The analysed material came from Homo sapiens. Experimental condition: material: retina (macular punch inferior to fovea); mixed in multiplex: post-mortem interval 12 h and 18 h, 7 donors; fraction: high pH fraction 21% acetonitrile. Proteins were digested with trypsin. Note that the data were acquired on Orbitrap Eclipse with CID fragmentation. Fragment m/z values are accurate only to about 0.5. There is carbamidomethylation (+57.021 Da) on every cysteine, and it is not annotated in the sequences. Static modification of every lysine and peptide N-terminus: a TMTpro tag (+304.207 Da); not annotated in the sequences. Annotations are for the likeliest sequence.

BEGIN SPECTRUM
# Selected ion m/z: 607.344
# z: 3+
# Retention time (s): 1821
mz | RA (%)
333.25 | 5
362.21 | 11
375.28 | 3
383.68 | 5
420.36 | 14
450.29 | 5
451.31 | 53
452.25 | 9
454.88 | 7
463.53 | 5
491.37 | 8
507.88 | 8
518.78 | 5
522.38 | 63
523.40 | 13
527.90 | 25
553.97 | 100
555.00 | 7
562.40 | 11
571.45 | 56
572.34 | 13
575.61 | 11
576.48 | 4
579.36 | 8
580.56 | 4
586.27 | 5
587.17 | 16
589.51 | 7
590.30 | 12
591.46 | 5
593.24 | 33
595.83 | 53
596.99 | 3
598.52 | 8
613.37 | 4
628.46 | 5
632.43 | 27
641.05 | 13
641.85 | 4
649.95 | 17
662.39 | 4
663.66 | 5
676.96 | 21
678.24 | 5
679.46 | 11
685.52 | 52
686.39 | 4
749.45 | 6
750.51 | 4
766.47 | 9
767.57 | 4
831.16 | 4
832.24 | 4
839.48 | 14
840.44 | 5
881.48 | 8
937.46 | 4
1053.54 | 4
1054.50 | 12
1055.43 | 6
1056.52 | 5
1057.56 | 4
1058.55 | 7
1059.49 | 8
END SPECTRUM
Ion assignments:
451.31  y1 +K
522.38  y2 +A
679.46  y3 +R(+0.98)
766.47  y4 +S
491.37  y6^2 +SQ
362.21  b1 +G
613.37  b4 +PPG
839.48  b6 +PE
420.36  b6^2
1054.50  b8 +SQ
527.90  b8^2
571.45  b9^2 +S
649.95  b10^2 +R(+0.98)
685.52  b11^2 +A
662.39  y3-NH3
749.45  y4-NH3
562.40  b9-H2O^2
641.05  b10-H2O^2
452.25  y1 M+1
523.40  y2 M+1
750.51  y4-NH3 M+1
767.57  y4 M+1
840.44  b6 M+1
1055.43  b8 M+1
Matches: {"GPPGPESQSR(+0.98)AK": "90%"}
Modifications: citrullination on R10
Theoretical neutral mass: 1819.0085 Da
Bond coverage: 7 of 11
Source protein: Nuclear receptor coactivator 5 (NCOA5, Q9HCD5)
Protein positions: 156-167
Protein's organism: Homo sapiens
Neutral mass: 1819.010 Da